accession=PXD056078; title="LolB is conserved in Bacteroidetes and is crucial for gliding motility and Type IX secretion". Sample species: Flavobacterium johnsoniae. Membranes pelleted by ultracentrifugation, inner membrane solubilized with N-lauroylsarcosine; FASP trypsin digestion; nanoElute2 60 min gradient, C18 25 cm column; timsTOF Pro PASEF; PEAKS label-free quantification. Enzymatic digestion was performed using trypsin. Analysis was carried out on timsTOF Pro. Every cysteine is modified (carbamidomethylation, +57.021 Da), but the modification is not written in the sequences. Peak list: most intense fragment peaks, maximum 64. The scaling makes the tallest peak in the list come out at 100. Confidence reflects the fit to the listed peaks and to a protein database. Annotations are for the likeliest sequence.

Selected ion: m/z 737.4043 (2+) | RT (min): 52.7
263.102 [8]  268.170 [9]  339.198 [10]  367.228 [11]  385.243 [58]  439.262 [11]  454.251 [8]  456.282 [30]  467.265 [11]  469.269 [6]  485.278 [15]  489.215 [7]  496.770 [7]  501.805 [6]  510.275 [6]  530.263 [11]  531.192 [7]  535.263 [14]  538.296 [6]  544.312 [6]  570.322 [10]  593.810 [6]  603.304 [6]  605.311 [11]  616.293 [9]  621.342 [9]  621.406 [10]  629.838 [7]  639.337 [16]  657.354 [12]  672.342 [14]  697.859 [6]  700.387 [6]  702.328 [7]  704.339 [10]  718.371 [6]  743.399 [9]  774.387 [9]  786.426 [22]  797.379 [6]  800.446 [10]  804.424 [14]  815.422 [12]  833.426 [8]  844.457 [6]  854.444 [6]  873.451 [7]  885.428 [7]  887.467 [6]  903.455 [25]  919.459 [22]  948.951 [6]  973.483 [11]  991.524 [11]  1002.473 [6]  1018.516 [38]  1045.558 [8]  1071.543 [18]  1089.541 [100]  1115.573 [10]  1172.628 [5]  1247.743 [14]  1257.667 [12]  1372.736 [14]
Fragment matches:
m/z 385.243: y4
m/z 456.282: y5 +A
m/z 485.278: b5
m/z 657.354: b7 +TA
m/z 804.424: b8 +F
m/z 919.459: b9 +D
m/z 1018.516: b10 +V
m/z 1089.541: b11 +A
m/z 1257.667: b13 +PA
m/z 467.265: b5-H2O
m/z 639.337: b7-H2O
m/z 786.426: b8-H2O
m/z 1071.543: b11-H2O
m/z 263.102: internal FD
Peptide: SVGQITAFDVAPAVV
Conf.: secure
Elemental formula: C67H108N16O21 | Monoisotopic mass: 1472.7875 Da | Precursor mass error: +4.4 ppm | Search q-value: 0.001 | Source protein: Outer membrane protein beta-barrel domain-containing protein (Fjoh_1311, A5FKD0) | Location: 128-142 | Precursor neutral mass: 1472.794 Da | Specificity: one end was not made by the enzyme | Stretches of unproven order: S1-I5, T6-A7, P12-A13